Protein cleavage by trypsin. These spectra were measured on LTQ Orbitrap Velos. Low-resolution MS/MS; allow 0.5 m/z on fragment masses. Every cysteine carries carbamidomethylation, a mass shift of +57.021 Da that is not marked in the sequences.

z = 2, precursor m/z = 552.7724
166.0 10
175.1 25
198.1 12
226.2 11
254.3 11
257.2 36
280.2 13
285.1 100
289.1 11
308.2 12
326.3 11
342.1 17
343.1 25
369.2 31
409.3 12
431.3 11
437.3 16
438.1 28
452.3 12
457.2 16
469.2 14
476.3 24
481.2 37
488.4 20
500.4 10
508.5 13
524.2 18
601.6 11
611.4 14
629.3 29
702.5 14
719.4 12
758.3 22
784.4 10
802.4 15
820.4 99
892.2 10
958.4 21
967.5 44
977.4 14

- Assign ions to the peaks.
  285.1 is b(2), 820.4 is y(7), 967.5 is y(8), 257.2 is a(2), 629.3 is b(5), 476.3 is y(4), 758.3 is b(6), 958.4 is b(8), 802.4 is y(7)-H2O, 719.4 is y(6)

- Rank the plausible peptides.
  HFTNEESLK
Probability correct: 0.99
Alternative assignments: none in contention

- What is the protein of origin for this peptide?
  Proline dehydrogenase (LDBPK_261590, A0A3Q8IFX0), residues 221 to 229; it is shared, with other genes numbering 1.

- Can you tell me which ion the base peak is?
  m/z 285.1, ion b(2), the first 2 residues (HF), charge 1+.